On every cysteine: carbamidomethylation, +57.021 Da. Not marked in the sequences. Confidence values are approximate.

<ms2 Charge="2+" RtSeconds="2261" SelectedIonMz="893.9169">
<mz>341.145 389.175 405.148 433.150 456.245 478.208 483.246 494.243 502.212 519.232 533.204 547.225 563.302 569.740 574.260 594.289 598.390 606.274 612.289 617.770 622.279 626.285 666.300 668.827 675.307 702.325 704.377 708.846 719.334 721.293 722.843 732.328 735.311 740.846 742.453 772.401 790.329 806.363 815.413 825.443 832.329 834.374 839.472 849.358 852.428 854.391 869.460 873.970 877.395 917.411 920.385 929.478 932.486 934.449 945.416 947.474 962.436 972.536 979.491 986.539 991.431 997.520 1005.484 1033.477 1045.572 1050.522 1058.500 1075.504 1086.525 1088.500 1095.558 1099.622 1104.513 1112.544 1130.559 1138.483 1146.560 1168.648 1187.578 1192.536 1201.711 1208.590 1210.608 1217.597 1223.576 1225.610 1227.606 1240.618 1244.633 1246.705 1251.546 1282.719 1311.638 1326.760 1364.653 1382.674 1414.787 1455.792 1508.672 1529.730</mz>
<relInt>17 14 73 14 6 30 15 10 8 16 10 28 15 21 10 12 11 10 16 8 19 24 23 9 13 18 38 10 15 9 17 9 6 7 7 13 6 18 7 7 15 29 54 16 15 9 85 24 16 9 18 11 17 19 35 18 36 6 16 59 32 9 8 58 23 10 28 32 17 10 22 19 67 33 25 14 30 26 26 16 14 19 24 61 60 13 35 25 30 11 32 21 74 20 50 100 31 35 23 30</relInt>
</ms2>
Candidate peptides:
* AWM(+15.99)AAQDQPHENLIF (medium)
* AW(+15.99)MAAQDQPHENLIF (very low)
The site of the modification is ambiguous.
Protein match: Photosystem II D2 protein (psbD, P56761)
Protein positions: 328-342
Protein's organism: Arabidopsis thaliana
Precursor neutral mass: 1785.819 Da
Annotation, assuming the first: 772.401 [y(6)], 869.460 [y(7)], 997.520 [y(8)], 1112.544 [y(9)], 1240.618 [y(10)], 1311.638 [y(11)], 1382.674 [y(12)], 1529.730 [y(13)], 547.225 [b(5)], 675.307 [b(6)], 790.329 [b(7)], 1508.672 [b(13)], 852.428 [y(7)-NH3], 979.491 [y(8)-H2O], 1223.576 [y(10)-NH3], 612.289 [y(10)-NH3 2+], 1364.653 [y(12)-H2O], 854.391 [b(8)-CH4SO], 1088.500 [b(10)-CH4SO], 478.208 [int(DQPH)], 494.243 [int(HENL)], 704.377 [int(PHENLI)]

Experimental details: Taxonomy: Arabidopsis thaliana. Sample conditions: strain: Col-0; time: 2.5 weeks growth; medium: soil, 16 hour photoperiod. Proteolytic enzyme: trypsin. Instrument for these spectra: Q Exactive.